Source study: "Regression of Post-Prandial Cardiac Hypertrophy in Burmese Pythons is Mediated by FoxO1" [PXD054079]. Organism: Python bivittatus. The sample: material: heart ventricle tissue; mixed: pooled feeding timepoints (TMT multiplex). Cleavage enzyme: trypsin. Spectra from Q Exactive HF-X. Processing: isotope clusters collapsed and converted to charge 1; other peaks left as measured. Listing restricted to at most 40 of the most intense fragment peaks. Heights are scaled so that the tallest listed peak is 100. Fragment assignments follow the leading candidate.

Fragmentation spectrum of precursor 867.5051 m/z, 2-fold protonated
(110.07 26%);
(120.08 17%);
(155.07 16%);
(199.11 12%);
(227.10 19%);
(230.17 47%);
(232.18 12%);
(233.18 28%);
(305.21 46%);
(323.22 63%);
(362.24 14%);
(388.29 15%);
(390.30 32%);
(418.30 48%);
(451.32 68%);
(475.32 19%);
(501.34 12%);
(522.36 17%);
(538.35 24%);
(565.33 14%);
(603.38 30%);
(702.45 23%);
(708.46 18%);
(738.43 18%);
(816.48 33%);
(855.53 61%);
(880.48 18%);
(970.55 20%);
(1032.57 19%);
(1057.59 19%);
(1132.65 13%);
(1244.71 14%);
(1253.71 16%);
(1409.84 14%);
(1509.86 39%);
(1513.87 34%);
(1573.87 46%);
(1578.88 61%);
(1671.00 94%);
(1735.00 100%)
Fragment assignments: [(451.32, "y(1)"), (522.36, "y(2)"), (738.43, "y(4)"), (1032.57, "y(6)"), (362.24, "b(1)"), (475.32, "b(2)"), (603.38, "b(3)"), (702.45, "b(4)"), (120.08, "imm. F"), (305.21, "cleaved tag")]
Possible sequences:
1. (tmtpro)-GLQVFFSEAK(tmtpro) (99%)
Modified residues: a TMTpro tag on the N-terminus and a TMTpro tag on K10
Molecular formula: C69[13C]14H130N14[15N]4O21
Calculated mass: 1733.0009 Da
Bond coverage: 7 of 9
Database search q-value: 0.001
Order not shown by the fragments: S7-E8